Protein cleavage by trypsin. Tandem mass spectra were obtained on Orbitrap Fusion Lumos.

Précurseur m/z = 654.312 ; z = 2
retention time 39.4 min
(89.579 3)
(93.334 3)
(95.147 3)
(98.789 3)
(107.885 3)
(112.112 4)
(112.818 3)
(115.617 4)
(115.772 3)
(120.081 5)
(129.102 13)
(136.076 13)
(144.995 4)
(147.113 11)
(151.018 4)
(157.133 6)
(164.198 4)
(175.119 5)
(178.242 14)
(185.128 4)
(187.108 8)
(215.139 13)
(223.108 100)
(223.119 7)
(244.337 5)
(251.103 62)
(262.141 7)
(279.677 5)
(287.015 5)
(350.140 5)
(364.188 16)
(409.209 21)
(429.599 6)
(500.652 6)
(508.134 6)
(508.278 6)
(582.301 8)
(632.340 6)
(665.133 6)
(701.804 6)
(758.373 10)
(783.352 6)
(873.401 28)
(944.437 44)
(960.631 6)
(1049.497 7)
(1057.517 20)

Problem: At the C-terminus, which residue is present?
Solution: Lysine (K).

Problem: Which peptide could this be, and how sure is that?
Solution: SYLADSYVFDK
How sure: confident

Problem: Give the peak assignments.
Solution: {"a2": 223.108, "b2": 251.103, "y8": 944.437, "y7": 873.401, "y3": 409.209, "y9": 1057.517, "b3": 364.188, "immonium Y": 136.076, "y1-H2O": 129.102, "y1": 147.113, "y6": 758.373, "y2": 262.141, "y4": 508.278, "internal LA-CO": 157.133, "immonium F": 120.081, "internal LA": 185.128}

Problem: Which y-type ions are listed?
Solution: y1, y2, y3, y4, y6, y7, y8 and y9.

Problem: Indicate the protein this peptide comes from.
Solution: Hemin receptor (CTM58_03775, A0A2M8TTK2), residues 205 to 215; the same sequence is also encoded elsewhere (other genes: 12).

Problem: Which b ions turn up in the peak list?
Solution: b2 and b3.